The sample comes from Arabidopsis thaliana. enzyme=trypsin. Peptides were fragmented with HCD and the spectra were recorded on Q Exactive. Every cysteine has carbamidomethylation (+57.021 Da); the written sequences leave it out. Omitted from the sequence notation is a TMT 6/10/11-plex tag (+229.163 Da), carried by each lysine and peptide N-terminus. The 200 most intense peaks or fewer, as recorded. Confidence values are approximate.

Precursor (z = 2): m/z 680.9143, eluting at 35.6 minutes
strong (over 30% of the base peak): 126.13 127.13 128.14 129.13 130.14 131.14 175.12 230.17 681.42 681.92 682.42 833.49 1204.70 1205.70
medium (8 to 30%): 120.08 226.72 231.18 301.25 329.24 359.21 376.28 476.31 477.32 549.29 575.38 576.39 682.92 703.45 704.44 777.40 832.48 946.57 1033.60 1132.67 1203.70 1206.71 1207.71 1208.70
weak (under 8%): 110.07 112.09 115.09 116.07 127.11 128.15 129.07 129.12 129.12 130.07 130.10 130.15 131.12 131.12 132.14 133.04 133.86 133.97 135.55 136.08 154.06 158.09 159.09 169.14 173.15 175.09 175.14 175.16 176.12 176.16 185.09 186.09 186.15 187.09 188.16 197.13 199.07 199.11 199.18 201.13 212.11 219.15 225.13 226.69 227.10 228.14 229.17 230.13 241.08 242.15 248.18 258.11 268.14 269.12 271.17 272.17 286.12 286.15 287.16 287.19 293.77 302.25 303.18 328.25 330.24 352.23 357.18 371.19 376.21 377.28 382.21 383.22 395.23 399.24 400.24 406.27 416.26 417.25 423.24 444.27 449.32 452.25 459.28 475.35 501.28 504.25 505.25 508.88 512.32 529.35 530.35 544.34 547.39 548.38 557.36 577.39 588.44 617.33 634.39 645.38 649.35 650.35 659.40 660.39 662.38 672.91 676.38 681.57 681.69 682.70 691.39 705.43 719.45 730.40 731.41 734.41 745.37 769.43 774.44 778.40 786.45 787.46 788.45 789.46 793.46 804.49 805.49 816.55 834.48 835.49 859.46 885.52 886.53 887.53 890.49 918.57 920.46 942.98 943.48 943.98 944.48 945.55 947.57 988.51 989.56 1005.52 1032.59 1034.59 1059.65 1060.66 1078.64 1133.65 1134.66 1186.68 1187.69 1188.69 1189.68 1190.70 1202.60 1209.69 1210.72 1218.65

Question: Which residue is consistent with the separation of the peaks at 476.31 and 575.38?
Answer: The residue mass of valine (V) is 99.07, which matches the gap of 99.07.

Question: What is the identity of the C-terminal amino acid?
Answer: That is arginine (R).

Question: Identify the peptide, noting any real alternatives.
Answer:
#1 VFVQEILQR (prob. 99%)

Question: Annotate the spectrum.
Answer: Imm-R-NH3 112.09, Imm-F 120.08, reporter 126.13, reporter 127.13, reporter 128.14, Imm-R 129.12, reporter 129.13, reporter 130.14, reporter 131.14, reporter iso1 132.14, y1-NH3 158.09, y1 175.12, y1 iso1 176.12, tag ion 230.17, tag ion iso1 231.18, y2-NH3 286.15, y2-NH3 iso1 287.16, a1 301.25, a1 iso1 302.25, y2 303.18, b1 329.24, b1 iso1 330.24, int VQE 357.18, int QEI 371.19, y3-NH3 399.24, y3 416.26, b2 476.31, b2 iso1 477.32, int FVQE 504.25, int FVQE iso1 505.25, y4-NH3 512.32, y4 529.35, y4 iso1 530.35, a3 547.39, b3 575.38, b3 iso1 576.39, b3 iso2 577.39, b4 703.45, y6-NH3 769.43, y6 786.45, y6 iso1 787.46, y6 iso2 788.45, y6 iso3 789.46, a5 804.49, b5 832.48, y7 885.52, y8 1032.59

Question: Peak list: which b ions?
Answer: b1, b2, b3, b4 and b5.

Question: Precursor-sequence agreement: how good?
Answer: The expected m/z is 680.9111, making the error +4.6 ppm.

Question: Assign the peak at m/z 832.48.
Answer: m/z 832.48: b5, the first 5 residues (VFVQE), charge 1+.

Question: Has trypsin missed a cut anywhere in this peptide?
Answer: It has none.